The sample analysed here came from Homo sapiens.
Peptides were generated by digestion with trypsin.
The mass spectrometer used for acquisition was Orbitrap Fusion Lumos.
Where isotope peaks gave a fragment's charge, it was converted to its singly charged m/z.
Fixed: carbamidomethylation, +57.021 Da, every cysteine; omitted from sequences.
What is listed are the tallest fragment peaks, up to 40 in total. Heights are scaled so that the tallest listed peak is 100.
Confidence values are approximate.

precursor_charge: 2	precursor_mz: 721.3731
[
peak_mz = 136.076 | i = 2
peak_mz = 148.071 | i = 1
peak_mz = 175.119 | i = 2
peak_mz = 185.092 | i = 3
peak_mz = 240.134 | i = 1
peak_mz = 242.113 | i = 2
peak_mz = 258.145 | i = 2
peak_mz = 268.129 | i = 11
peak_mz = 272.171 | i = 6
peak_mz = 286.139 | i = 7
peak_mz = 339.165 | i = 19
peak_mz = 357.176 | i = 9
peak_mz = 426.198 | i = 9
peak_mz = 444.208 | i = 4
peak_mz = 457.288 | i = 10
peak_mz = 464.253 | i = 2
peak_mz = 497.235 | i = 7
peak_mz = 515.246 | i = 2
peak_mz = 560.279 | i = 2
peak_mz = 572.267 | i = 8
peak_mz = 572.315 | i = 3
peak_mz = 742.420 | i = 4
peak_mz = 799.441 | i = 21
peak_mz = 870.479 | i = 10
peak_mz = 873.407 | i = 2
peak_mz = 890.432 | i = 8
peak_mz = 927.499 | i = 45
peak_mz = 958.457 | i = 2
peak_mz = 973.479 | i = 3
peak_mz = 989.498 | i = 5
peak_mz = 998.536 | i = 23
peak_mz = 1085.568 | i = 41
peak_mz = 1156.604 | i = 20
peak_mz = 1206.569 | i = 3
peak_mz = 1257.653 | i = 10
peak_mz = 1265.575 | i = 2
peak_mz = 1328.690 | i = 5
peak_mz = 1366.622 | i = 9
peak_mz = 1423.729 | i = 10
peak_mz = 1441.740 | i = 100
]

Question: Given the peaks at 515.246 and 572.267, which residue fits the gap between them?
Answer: The gap amounts to 57.021; the matching residue is glycine (G) at residue mass 57.021.

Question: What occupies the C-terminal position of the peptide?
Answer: It is arginine (R).

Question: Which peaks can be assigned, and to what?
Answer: 175.119 -> y1, 185.092 -> b2, 258.145 -> a3, 268.129 -> b3-18, 272.171 -> y2, 286.139 -> b3, 339.165 -> b4-18, 357.176 -> b4, 426.198 -> b5-18, 444.208 -> b5, 457.288 -> y4, 464.253 -> y10^2, 497.235 -> b6-18, 515.246 -> b6, 572.267 -> b7, 572.315 -> y5, 742.420 -> y7, 799.441 -> y8, 870.479 -> y9, 927.499 -> y10, 998.536 -> y11, 1085.568 -> y12, 1156.604 -> y13, 1257.653 -> y14, 1328.690 -> y15, 1441.740 -> prec

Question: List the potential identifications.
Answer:
1. [Acetyl]-AATASAGAGGIDGKPR (confidence 99%)

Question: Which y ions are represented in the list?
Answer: y1, y2, y4, y5, y7, y8, y9, y10, y11, y12, y13, y14 and y15.

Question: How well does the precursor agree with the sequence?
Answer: theoretical_mz=721.3733; error=-0.3 ppm.

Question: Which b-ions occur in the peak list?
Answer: b2, b3, b4, b5, b6 and b7.

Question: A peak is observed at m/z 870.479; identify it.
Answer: m/z 870.479: y9, the last 9 residues (AGGIDGKPR), charge 1+.